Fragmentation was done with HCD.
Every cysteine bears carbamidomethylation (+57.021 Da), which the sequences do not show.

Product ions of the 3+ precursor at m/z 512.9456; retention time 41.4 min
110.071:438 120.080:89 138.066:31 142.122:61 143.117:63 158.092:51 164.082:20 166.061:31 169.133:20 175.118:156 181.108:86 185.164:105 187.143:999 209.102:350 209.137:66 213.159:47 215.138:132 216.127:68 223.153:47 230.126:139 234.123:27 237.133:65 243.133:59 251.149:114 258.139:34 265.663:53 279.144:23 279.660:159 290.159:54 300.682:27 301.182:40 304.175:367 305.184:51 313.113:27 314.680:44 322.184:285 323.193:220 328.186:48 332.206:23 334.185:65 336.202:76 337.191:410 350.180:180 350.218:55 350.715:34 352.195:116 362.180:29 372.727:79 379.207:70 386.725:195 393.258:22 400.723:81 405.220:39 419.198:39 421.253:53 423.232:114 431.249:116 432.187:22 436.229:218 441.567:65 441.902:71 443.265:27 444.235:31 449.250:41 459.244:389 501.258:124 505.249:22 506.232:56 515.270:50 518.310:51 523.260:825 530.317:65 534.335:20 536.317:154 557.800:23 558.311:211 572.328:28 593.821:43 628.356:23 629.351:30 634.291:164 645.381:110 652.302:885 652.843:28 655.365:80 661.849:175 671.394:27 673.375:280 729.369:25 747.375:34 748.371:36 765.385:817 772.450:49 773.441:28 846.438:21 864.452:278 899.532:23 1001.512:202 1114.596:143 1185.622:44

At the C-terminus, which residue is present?
It is arginine (R).

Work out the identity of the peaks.
175.118 (y1 +R) | 322.184 (y2 +F) | 379.207 (y3 +G) | 436.229 (y4 +G) | 523.260 (y5 +S) | 652.302 (y6 +E) | 765.385 (y7 +L) | 864.452 (y8 +V) | 1001.512 (y9 +H) | 501.258 (y9(2+)) | 1114.596 (y10 +L) | 557.800 (y10(2+)) | 1185.622 (y11 +A) | 661.849 (y12(2+) +H) | 441.567 (y12(3+)) | 215.138 (b2 +TI) | 352.195 (b3 +H) | 423.232 (b4 +A) | 536.317 (b5 +L) | 673.375 (b6 +H) | 337.191 (b6(2+)) | 772.450 (b7 +V) | 386.725 (b7(2+)) | 443.265 (b8(2+) +L) | 158.092 (y1-17) | 304.175 (y2-18) | 362.180 (y3-17) | 419.198 (y4-17) | 505.249 (y5-18) | 506.232 (y5-17) | 634.291 (y6-18) | 747.375 (y7-18) | 846.438 (y8-18) | 652.843 (y12-18(2+)) | 334.185 (b3-18) | 405.220 (b4-18) | 518.310 (b5-18) | 655.365 (b6-18) | 328.186 (b6-18(2+)) | 187.143 (a2) | 645.381 (a6) | 181.108 (internal-HA-28) | 185.164 (internal-VL-28) | 209.102 (internal-HA) | 209.137 (internal-HV-28) | 213.159 (internal-VL) | 223.153 (internal-IH-28) | 237.133 (internal-HV) | 243.133 (internal-LE) | 251.149 (internal-IH) | 350.218 (internal-LHV) | 421.253 (internal-ALHV) | 459.244 (internal-HALH) | 110.071 (imm H) | 120.080 (imm F) | 441.902 (y12(3+) iso1)

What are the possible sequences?
TIHALHVLESGGFR (confidence 0.99)